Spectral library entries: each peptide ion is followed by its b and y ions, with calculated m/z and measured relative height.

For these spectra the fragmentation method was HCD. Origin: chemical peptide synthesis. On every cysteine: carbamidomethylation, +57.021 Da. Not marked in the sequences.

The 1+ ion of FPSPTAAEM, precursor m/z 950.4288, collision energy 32
BEGIN PEAKS
245.128=31 <b2>
279.101=8 <y2>
332.160=28 <b3>
429.213=8 <b4>
530.261=22 <b5>
601.298=26 <b6>
619.276=100 <y6>
672.335=36 <b7>
706.308=10 <y7>
801.378=33 <b8>
803.360=23 <y8>
END PEAKS

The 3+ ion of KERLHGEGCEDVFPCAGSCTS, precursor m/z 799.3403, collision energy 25
BEGIN PEAKS
106.050=2 <y1>
207.098=17 <y2>
367.128=9 <y3>
582.219=3 <y6>
656.291=21 <b11^2>
705.825=30 <b12^2>
779.359=100 <b13^2>
839.302=27 <y8>
907.901=13 <b15^2>
943.420=26 <b16^2>
971.930=18 <b17^2>
986.371=6 <y9>
1015.446=23 <b18^2>
1095.462=21 <b19^2>
END PEAKS

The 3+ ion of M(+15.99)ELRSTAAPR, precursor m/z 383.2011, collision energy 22
BEGIN PEAKS
136.589=3 <y2^2>
172.108=5 <y3^2>
175.119=3 <y1>
207.627=4 <y4^2>
258.150=1 <y5^2>
272.172=36 <y2>
273.639=5 <b4^2>
277.085=8 <b2>
317.155=4 <b5^2>
343.209=33 <y3>
367.679=7 <b6^2>
379.717=27 <y7^2>
390.169=2 <b3>
403.197=2 <b7^2>
414.246=46 <y4>
436.259=100 <y8^2>
438.716=1 <b8^2>
500.780=61 <y9^2>
515.294=4 <y5>
546.270=1 <b4>
602.326=4 <y6>
633.302=3 <b5>
734.350=2 <b6>
805.387=1 <b7>
END PEAKS

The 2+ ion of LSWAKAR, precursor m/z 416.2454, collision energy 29
BEGIN PEAKS
175.119=11 <y1>
201.123=15 <b2>
223.148=1 <y4^2>
246.156=11 <y2>
316.187=52 <y5^2>
329.190=1 <b6^2>
359.703=83 <y6^2>
374.251=32 <y3>
387.203=2 <b3>
445.288=100 <y4>
458.240=1 <b4>
631.367=74 <y5>
657.372=1 <b6>
718.399=60 <y6>
END PEAKS

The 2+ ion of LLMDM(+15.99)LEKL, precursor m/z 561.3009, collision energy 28
BEGIN PEAKS
132.102=6 <y1>
227.175=42 <b2>
260.197=15 <y2>
358.216=1 <b3>
389.239=3 <y3>
448.217=10 <y7^2>
473.243=2 <b4>
495.754=1 <b8^2>
502.324=5 <y4>
504.759=6 <y8^2>
620.278=3 <b5>
649.359=7 <y5>
733.362=3 <b6>
764.386=23 <y6>
862.405=6 <b7>
895.426=100 <y7>
990.500=3 <b8>
1008.510=20 <y8>
END PEAKS

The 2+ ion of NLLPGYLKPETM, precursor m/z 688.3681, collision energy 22
BEGIN PEAKS
150.058=1 <y1>
228.134=42 <b2>
251.106=2 <y2>
341.218=82 <b3>
438.271=1 <b4>
477.201=4 <y4>
495.293=1 <b5>
518.263=33 <y9^2>
574.805=18 <y10^2>
605.296=3 <y5>
613.843=1 <b11^2>
631.347=1 <y11^2>
658.356=1 <b6>
718.380=3 <y6>
771.440=1 <b7>
881.444=1 <y7>
899.535=1 <b8>
938.465=2 <y8>
1035.518=100 <y9>
1125.630=1 <b10>
1148.602=5 <y10>
1226.678=1 <b11>
END PEAKS

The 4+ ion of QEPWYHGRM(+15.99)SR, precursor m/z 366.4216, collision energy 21
BEGIN PEAKS
175.119=1 <y1>
253.794=2 <y6^3>
258.108=2 <b2>
262.151=1 <y2>
308.149=2 <y7^3>
311.658=8 <y5^2>
355.161=1 <b3>
370.175=8 <y8^3>
380.188=17 <y6^2>
402.526=100 <y9^3>
409.186=1 <y3>
461.719=23 <y7^2>
554.759=19 <y8^2>
603.285=6 <y9^2>
END PEAKS

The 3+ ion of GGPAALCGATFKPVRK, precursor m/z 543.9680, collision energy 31
BEGIN PEAKS
115.050=2 <b2>
147.113=9 <y1>
212.103=30 <b3>
250.171=2 <y4^2>
283.140=17 <b4>
303.214=1 <y2>
314.219=1 <y5^2>
354.177=18 <b5>
387.753=1 <y6^2>
438.277=4 <y7^2>
467.261=4 <b6>
473.795=2 <y8^2>
499.335=35 <y4>
502.306=13 <y9^2>
582.321=61 <y10^2>
627.292=3 <b7>
627.430=9 <y5>
638.863=79 <y11^2>
664.345=4 <b14^2>
674.382=100 <y12^2>
709.900=54 <y13^2>
755.350=1 <b9>
758.427=8 <y14^2>
774.498=8 <y6>
875.546=8 <y7>
946.583=2 <y8>
1003.605=10 <y9>
1163.635=3 <y10>
END PEAKS